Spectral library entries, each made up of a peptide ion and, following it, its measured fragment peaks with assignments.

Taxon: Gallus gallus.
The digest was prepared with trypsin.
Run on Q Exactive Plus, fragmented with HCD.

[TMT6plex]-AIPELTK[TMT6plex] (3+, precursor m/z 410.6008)
105.477 2
120.080 4
124.828 2
199.107 3 int PE-CO
227.102 5 int PE
230.170 22 cleaved tag
248.180 3
256.174 5
273.211 7 a1
295.271 2
301.207 38 b1
376.275 43 y1
386.297 16 a2
413.287 2
414.234 3
414.291 100 b2
421.136 2
433.295 3
443.278 3
459.306 2
476.322 3
477.323 66 y2
487.305 7
517.315 3
535.817 2
572.396 9 y3-H2O
590.407 15 y3
612.391 11 a4
616.384 3
639.384 2
640.386 41 b4
643.356 3
683.424 4
701.432 7 y4-H2O
719.440 3
1048.285 2
1186.086 2
1216.261 2
Assignment confidence: secure, 99%